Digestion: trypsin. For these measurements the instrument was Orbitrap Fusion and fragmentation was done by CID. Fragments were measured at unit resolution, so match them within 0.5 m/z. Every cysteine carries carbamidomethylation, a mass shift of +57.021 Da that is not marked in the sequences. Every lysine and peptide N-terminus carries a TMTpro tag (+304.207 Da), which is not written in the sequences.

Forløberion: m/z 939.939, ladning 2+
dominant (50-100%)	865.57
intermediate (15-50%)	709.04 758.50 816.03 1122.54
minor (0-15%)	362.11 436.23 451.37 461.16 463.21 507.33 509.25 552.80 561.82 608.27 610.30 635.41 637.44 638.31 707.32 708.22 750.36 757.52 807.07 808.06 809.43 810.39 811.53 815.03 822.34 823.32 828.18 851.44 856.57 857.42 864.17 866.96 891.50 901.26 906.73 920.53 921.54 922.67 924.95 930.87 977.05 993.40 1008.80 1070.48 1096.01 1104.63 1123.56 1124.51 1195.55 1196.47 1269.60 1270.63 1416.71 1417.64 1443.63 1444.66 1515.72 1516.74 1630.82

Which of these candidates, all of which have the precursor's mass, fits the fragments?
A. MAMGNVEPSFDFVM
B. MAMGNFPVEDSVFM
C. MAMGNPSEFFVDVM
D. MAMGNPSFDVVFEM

C

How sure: 99%
Interpreted peaks: b8 (1122.54); b5 (809.43); b9 (1269.60); y6 (757.52); b1 (436.23); b10 (1416.71); b8 13C (1123.56); y9 (1070.48); b11 (1515.72); b12 (1630.82); b3 (638.31); b9 13C (1270.63); b5 13C (810.39); b7 (993.40); y13 (1443.63); b11 13C (1516.74); y13 13C (1444.66); b10 13C (1417.64); y4 (463.21)